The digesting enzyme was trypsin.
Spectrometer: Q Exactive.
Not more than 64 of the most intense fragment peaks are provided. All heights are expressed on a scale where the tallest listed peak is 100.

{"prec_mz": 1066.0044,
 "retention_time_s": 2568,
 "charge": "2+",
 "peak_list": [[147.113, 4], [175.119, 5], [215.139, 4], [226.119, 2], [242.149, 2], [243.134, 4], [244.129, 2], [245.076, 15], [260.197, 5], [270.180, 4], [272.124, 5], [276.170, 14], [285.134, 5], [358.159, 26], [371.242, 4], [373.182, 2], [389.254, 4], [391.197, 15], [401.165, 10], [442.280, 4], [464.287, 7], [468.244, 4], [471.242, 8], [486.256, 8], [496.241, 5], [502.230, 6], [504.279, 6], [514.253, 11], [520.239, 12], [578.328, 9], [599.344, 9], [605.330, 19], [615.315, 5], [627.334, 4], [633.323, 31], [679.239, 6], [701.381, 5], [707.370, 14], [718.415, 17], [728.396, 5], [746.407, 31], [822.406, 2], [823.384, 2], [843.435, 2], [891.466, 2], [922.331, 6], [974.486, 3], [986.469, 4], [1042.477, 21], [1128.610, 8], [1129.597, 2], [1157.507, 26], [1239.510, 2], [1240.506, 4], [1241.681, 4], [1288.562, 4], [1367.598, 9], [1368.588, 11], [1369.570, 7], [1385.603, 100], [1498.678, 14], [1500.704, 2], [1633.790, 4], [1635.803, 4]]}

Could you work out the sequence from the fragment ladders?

The precursor at m/z 1066.0044 with charge 2+ has a neutral mass of 2129.994 Da.

The y-ion series, read from the C-terminus, with a start of 19.018 (water plus a proton):
y1 147.113: +128.095 = K
y2 260.197: +113.084 = L/I
y4 464.287: +204.090 = a gap that fits F + G (order open)
y5 578.328: +114.041 = N
y6 707.370: +129.042 = E
y7 822.406: +115.036 = D
y9 1042.477: +220.071 = a gap that fits G + Y (order open)
y10 1157.507: +115.030 = possibly D
y11 1288.562: +131.055 = M
y12 1385.603: +97.041 = P
y13 1498.678: +113.075 = L/I
Last y -> MH+ (whole peptide): 632.32 = a stretch of undetermined residues

b ladder (N-terminus first), start = proton (1.007):
b2 276.170: +275.163 = a gap that fits F + K (order open)
b3 391.197: +115.027 = D
b4 520.239: +129.042 = E
b5 633.323: +113.084 = L/I
b6 746.407: +113.084 = L/I

These singly charged ions give only part of the sequence: (275.163 Da)DELLPM(115.030 Da)(220.071 Da)DEN(204.090 Da)LK. L is written for L/I.

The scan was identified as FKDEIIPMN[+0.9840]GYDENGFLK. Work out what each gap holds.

FK weighs 275.163, for the gap of 275.163.
N[+0.9840] weighs 115.027, for the gap of 115.030.
GY weighs 220.085, for the gap of 220.071.
GF weighs 204.090, for the gap of 204.090.
Whole peptide: calculated 2129.998 Da, measured 2129.994.

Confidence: 99%
Labelled peaks: y1 = 147.11, y2 = 260.20, y4 = 464.29, y5 = 578.33, y6 = 707.37, y7 = 822.41, y9 = 1042.48, y10 = 1157.51, y11 = 1288.56, y12 = 1385.60, y13 = 1498.68, b2 = 276.17, b3 = 391.20, b4 = 520.24, b5 = 633.32, b6 = 746.41, y3-H2O = 389.25, y12-H2O = 1367.60, y12-NH3 = 1368.59, b3-H2O = 373.18, b4-H2O = 502.23, b5-H2O = 615.32, b6-H2O = 728.40, a5 = 605.33, a6 = 718.42, internal EI-CO = 215.14, internal EI = 243.13, internal KD = 244.13, internal DE = 245.08, internal DEI = 358.16, internal DEII = 471.24, internal KDEI = 486.26, internal PMN[+0.9840]GYD = 679.24